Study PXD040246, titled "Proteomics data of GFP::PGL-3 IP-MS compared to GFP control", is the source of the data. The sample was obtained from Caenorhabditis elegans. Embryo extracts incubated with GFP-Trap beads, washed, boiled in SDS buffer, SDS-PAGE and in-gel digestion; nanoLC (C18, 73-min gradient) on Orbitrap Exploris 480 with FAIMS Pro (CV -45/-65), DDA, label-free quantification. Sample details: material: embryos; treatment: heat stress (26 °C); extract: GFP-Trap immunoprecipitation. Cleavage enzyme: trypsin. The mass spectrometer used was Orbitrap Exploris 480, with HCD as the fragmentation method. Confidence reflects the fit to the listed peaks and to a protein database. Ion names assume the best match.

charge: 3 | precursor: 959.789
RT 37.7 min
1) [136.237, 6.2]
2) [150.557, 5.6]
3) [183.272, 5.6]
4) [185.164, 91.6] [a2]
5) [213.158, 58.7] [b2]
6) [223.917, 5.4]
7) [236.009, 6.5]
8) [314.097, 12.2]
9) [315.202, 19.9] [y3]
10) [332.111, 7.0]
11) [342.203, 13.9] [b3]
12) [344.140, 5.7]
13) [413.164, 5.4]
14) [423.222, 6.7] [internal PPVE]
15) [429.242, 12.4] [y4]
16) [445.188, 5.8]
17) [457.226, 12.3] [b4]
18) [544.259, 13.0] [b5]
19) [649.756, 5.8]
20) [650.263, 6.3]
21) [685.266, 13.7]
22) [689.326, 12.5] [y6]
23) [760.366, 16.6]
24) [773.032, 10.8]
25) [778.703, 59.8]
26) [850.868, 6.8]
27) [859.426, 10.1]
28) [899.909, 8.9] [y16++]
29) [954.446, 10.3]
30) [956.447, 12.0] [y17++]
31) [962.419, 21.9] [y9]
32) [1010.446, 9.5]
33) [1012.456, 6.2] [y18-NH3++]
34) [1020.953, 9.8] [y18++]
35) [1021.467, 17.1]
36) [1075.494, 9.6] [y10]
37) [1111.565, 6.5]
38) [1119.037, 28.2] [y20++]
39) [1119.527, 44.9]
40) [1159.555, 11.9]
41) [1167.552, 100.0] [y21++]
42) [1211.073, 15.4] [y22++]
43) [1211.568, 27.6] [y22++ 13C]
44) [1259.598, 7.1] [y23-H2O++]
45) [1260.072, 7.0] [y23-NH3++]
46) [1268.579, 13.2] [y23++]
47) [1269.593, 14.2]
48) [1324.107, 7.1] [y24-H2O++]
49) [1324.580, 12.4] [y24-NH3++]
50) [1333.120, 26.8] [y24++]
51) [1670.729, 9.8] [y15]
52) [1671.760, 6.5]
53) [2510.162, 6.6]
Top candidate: IVEDSPPVELQSENQHLGTDMENPAK - secure, 99%
PTMs: none
Explained intensity: 64%
Bonds covered: 14 of 25
Source protein: DNA-directed RNA polymerase II subunit RPB2 (rpb-2, Q10578)
Location: 65-90
Species: Caenorhabditis elegans
Observed mass: 2876.345 Da
Order taken from the database: I1-V2, P7-V8, S12-H16, G18-D20, M21-E22, P24-K26